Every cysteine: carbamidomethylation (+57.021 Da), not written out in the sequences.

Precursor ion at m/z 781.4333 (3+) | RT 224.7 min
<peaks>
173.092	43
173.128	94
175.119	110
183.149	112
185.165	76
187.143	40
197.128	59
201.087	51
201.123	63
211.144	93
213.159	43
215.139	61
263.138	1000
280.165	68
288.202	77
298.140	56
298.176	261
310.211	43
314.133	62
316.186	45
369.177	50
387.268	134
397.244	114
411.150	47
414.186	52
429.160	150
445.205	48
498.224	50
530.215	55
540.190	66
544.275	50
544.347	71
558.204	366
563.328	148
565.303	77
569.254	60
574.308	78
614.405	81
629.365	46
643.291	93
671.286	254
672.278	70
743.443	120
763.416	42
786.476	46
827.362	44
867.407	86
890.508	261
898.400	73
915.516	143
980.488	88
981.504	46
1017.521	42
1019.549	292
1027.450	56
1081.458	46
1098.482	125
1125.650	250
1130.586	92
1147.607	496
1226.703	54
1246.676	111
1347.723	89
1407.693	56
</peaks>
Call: LVT(fo)YGIVAGDVTPIEEIGVIGAK (doubtful)
Observed mass: 2341.278 Da
Interpreted peaks: 1125.65 y11, 563.33 y11++, 915.52 y9, 185.17 a2, 544.35 y6, 201.12 y2-NH3, 1226.70 y12, 544.28 b5-H2O, 786.48 y8, 213.16 b2, 1017.52 b10

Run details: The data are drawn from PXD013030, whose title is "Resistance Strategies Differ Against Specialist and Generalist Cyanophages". Recorded for this sample: organism: Synechococcus; treatment: uninfected. Proteolytic enzyme: trypsin. Instrument used: Q Exactive. Fragmentation used: HCD.